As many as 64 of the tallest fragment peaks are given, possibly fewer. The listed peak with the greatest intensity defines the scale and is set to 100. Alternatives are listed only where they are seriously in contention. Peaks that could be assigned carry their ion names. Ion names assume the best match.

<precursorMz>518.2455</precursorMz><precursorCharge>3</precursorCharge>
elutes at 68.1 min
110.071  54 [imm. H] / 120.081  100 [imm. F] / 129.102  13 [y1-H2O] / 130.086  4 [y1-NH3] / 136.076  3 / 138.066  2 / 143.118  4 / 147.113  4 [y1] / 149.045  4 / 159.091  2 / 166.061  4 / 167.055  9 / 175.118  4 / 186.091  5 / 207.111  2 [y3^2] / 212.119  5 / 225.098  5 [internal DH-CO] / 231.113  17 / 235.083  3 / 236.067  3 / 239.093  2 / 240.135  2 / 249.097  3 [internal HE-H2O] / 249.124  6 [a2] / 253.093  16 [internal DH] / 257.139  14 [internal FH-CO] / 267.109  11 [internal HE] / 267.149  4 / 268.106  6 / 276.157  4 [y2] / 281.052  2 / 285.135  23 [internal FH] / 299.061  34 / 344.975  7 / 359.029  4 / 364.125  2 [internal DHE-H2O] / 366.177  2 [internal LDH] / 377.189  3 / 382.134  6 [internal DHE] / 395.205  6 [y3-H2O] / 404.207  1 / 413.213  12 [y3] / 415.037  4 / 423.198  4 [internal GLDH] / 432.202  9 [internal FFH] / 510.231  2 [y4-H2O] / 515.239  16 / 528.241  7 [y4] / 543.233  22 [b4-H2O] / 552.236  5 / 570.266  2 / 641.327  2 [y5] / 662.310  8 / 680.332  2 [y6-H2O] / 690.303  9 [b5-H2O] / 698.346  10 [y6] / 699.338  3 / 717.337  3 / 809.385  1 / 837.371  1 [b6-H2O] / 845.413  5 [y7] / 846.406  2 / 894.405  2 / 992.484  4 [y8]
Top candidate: EFFHFFGLDHEK - 99%
Modifications: none | Chemical formula: C76H97N17O19 | Theoretical neutral mass: 1551.7147 Da | Precursor mass error: +0.0 ppm | Matched intensity: 67% | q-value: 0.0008 | Measured neutral mass: 1551.715 Da | Order not shown by the fragments: E1-H4

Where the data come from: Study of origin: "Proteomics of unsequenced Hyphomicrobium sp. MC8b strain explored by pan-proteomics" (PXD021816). The analysed material came from Hyphomicrobium sp. MC8b. Cell pellets lysed in LDS buffer with bead beating; short SDS-PAGE, single gel band in-gel trypsin digestion; nanoLC C18 90-min gradient on Q Exactive HF, Top20 data-dependent HCD, label-free quantification. Experimental condition: strain: MC8b; material: cells; medium: mineral minimal medium; time: exponential phase; genome: PRJEB40967. Proteins were digested with trypsin. Acquisition instrument: Q Exactive HF.